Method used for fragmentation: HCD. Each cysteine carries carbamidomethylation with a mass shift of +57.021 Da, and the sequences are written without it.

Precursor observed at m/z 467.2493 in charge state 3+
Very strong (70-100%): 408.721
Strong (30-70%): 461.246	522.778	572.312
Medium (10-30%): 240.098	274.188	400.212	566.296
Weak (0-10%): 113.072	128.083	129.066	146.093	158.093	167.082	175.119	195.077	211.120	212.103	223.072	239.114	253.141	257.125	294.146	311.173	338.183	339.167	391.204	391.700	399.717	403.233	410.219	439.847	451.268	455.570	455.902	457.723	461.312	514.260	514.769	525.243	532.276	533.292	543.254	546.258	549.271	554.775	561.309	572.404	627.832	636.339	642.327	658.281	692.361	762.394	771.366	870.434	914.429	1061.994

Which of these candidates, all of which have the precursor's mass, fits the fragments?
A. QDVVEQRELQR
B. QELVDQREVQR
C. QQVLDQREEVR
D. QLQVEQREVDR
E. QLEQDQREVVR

Answer: C (QQVLDQREEVR). Ion types: b and y; matched: 2 for A, 2 for B, 9 for C, 2 for D and 3 for E.

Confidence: confident, 99%
Peak labels:
408.72 → y6++
572.31 → y9++
522.78 → y8++
461.25 → precursor-H2O+++
566.30 → b5-H2O
274.19 → y2
240.10 → b2-NH3
400.21 → y6-NH3++
399.72 → y6-H2O++
175.12 → y1
239.11 → b2-H2O
339.17 → b3-NH3
543.25 → QREE internal
627.83 → y10-NH3++
554.78 → b9-H2O++
338.18 → b3-H2O
636.34 → y10++
257.13 → b2
451.27 → b4-H2O
532.28 → y4
914.43 → y7-NH3
457.72 → y7-NH3++
514.26 → y4-H2O
403.23 → y3
158.09 → y1-NH3